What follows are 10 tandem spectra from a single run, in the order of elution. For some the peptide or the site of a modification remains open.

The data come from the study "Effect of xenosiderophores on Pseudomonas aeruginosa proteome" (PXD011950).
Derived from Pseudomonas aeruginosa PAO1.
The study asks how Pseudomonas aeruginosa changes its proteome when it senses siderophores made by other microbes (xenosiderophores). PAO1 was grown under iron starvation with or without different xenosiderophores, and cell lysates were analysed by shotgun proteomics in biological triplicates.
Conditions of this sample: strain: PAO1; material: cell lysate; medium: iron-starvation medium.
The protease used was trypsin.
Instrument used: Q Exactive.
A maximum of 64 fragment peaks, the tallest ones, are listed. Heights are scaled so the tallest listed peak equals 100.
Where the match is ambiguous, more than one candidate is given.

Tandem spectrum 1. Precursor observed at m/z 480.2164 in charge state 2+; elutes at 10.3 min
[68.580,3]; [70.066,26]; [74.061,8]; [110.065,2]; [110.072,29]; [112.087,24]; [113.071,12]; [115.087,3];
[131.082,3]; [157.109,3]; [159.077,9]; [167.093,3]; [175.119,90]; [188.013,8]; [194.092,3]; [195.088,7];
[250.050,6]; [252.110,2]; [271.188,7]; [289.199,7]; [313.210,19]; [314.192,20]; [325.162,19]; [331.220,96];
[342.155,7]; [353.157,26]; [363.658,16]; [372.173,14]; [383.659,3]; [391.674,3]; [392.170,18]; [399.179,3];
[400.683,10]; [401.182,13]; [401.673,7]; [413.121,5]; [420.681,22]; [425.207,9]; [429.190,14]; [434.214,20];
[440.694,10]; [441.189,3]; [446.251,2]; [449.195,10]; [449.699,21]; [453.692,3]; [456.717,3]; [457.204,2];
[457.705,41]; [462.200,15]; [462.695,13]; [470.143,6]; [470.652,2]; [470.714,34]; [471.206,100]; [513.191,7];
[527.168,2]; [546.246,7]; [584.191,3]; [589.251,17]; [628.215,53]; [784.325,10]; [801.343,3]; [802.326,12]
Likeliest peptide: not identified

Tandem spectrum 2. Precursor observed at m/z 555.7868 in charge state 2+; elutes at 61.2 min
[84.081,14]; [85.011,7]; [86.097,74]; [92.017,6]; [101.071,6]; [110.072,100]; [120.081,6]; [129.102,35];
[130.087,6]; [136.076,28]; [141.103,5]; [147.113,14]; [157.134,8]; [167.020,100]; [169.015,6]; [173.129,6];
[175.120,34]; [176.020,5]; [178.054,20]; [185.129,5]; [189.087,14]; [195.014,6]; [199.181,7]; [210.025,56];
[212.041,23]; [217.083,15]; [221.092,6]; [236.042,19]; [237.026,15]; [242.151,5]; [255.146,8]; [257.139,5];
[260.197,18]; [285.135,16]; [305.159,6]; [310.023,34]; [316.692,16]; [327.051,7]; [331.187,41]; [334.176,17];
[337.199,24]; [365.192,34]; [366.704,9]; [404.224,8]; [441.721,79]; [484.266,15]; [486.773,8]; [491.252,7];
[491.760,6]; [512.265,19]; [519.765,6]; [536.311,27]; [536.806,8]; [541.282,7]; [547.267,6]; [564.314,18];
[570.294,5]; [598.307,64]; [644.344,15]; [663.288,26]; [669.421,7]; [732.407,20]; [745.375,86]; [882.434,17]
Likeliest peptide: unidentified

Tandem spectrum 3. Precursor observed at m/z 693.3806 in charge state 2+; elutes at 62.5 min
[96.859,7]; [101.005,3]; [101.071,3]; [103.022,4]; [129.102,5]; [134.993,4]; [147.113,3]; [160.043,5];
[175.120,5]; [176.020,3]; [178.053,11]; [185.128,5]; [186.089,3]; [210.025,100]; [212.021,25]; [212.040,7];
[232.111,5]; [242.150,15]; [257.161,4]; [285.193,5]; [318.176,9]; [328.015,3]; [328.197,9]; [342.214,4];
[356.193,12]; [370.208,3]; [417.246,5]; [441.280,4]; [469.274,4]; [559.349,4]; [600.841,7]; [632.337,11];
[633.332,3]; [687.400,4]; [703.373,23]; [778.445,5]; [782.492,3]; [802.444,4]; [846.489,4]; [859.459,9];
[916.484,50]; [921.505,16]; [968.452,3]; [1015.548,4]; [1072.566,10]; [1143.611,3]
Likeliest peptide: IAGLNERIASDAR [low, 45%]; alternatively anything else [low, 55%]
Identified fragments:
y1 175.120
y6 632.337
b2 185.128
b3 242.150
b5 469.274
a5 441.280

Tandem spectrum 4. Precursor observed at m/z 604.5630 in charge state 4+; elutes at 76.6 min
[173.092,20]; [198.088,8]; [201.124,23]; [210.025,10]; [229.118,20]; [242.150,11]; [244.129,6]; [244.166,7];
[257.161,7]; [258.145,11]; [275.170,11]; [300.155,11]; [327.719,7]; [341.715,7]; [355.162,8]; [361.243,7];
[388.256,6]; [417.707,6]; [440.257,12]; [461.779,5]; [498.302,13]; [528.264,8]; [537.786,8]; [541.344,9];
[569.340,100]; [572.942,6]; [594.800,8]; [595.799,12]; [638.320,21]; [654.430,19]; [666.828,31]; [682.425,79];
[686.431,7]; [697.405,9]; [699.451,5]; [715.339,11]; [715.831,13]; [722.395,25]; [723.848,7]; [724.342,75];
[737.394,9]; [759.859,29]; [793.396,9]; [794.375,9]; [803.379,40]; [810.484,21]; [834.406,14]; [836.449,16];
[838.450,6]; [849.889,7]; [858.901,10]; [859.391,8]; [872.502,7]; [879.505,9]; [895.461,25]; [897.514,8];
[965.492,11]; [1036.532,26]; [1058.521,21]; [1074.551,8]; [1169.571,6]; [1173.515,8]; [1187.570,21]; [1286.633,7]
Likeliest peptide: no confident match

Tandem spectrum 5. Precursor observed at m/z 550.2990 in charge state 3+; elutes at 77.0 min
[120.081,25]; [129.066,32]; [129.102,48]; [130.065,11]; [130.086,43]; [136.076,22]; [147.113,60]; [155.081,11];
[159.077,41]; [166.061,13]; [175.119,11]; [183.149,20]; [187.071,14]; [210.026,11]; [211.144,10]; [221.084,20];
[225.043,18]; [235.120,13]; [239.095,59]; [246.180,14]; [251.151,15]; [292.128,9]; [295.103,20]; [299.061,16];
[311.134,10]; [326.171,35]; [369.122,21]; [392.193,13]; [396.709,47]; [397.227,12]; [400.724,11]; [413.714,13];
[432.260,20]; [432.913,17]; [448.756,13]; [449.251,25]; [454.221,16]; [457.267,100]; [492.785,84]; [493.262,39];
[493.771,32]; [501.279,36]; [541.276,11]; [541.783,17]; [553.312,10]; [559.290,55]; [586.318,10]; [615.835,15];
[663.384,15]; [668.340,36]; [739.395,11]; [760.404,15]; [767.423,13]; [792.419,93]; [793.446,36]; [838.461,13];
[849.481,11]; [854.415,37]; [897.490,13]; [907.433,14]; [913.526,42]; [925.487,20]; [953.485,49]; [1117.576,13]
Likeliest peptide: not identified

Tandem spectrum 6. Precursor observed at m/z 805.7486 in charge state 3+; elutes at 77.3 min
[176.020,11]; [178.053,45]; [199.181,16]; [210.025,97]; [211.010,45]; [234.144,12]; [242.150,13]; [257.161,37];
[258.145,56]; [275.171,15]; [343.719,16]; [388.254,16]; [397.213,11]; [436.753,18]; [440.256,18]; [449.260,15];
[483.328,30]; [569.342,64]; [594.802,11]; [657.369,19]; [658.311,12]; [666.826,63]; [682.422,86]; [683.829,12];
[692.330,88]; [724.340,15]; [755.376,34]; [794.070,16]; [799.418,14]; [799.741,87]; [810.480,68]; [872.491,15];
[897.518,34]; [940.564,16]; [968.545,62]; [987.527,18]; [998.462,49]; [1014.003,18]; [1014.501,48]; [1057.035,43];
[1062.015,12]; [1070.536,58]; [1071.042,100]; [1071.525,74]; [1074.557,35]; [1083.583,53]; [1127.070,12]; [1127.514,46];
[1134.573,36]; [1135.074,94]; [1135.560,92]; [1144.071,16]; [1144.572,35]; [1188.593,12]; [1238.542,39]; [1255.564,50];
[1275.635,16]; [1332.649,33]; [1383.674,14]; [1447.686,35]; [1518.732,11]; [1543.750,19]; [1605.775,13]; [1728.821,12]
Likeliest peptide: not identified
Seems to contain ions of: IRDLALQSANGSNSDADRAALQK/3 at m/z 805.42, with y2 275.171, y3 388.254, b5 569.342, b6 682.422, b7 810.480, y8 872.491, b8 897.518, y9 987.527, y10 1074.557, y11 1188.593, y12 1275.635, y13 1332.649, b17 1728.821

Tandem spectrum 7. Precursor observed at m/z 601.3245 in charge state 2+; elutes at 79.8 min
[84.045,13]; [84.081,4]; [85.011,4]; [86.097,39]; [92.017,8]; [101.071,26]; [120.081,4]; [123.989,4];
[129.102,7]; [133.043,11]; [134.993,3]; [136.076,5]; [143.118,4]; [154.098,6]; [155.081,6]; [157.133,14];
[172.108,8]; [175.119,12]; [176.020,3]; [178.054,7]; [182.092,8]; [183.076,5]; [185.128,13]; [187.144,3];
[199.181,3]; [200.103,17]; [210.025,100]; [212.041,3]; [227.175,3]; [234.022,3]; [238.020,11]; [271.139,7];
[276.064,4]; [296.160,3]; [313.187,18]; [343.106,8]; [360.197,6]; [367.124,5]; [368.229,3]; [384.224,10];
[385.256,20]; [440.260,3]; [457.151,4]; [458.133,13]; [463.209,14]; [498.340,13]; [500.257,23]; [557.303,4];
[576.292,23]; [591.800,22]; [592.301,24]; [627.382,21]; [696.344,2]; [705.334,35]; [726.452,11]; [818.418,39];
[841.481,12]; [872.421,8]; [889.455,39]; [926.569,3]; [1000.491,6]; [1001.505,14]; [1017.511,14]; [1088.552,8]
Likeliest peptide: LAQAAFAGEARP [low, 45%]; alternatively anything else [low, 55%]
Identified fragments:
y8 818.418
y9 889.455
y10 1017.511
y11 1088.552
b2 185.128
b3 313.187
b4 384.224
y9-NH3 872.421
y10-NH3 1000.491
y10-H2O²⁺ 500.257
b3-NH3 296.160
a2 157.133
internal AQA 271.139
E-H2O immonium 84.045
L/I immonium 86.097
Q immonium 101.071
F immonium 120.081
Likely also present: QAC[+57.0215]DVELPLR/2 at m/z 600.81, with y1 175.119, b2 200.103, y3 385.256, y4 498.340, y5 627.382, y6 726.452, y7 841.481, y8 1001.505

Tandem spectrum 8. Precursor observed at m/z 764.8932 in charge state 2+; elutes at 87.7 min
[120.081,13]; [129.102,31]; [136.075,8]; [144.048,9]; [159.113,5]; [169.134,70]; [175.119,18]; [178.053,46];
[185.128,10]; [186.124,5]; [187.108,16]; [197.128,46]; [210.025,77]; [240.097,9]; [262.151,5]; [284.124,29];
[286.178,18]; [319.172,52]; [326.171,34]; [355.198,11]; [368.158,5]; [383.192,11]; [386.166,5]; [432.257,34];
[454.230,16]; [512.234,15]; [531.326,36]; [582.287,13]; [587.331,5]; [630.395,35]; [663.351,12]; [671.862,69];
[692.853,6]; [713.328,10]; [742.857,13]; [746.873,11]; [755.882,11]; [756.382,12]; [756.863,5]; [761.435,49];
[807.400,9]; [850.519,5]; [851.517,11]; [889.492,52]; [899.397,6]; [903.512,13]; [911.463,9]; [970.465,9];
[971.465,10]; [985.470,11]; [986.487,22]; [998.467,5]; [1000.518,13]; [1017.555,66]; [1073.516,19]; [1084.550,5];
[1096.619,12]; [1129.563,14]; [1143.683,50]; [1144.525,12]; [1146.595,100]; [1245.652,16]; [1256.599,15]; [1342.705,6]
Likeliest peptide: GPDLESATQGELIAK [very low, 30%]; alternatively anything else [moderate, 70%]
Identified fragments:
y10 1017.555
y11 1146.595
b4 383.192
b5 512.234
y1-H2O 129.102
y11-NH3 1129.563
a4 355.198
parent-H2O²⁺ 755.882
parent-NH3²⁺ 756.382

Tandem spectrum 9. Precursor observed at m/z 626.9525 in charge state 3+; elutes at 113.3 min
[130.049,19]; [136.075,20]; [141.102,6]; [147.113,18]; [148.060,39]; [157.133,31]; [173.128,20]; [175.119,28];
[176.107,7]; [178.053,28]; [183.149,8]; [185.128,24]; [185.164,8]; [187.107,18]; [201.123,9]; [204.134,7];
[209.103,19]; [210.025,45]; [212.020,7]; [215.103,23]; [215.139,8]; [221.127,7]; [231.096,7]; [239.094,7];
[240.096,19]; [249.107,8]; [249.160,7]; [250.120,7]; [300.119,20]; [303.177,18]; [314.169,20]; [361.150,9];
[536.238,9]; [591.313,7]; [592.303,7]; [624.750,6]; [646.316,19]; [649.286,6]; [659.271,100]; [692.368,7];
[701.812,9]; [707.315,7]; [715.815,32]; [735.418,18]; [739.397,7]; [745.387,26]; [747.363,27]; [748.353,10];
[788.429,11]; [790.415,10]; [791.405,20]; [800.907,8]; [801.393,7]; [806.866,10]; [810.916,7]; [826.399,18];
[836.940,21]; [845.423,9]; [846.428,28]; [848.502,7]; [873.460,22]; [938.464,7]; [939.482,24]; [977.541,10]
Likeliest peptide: ALEMMDRHSMDLLSTE [high, 90%]
Intensity explained: 29% | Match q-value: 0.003 | Protein match: Cell shape-determining protein MreB (mreB, Q9HVU0) | Taxon: Pseudomonas aeruginosa
Identified fragments:
y1 148.060
y2 249.107
b2 185.128
b3 314.169
b9²⁺ 536.238
b11²⁺ 659.271
b12²⁺ 715.815
y1-H2O 130.049
y2-H2O 231.096
b14-H2O²⁺ 806.866
a2 157.133

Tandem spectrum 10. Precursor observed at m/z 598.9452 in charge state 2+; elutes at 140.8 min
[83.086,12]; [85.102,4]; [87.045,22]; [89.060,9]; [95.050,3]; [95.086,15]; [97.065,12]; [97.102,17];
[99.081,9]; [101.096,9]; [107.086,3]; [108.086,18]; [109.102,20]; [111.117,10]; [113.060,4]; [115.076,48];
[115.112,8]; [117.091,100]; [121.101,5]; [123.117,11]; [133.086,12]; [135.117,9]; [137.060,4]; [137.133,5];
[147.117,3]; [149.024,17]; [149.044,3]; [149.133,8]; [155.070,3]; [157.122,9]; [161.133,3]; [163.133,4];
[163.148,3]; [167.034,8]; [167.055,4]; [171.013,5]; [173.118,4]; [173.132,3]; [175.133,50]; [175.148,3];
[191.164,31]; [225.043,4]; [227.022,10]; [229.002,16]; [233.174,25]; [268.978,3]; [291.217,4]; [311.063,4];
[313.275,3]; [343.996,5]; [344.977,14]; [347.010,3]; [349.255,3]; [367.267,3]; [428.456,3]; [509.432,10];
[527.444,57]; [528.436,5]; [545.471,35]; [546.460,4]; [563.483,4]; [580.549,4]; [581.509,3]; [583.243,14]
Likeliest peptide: not identified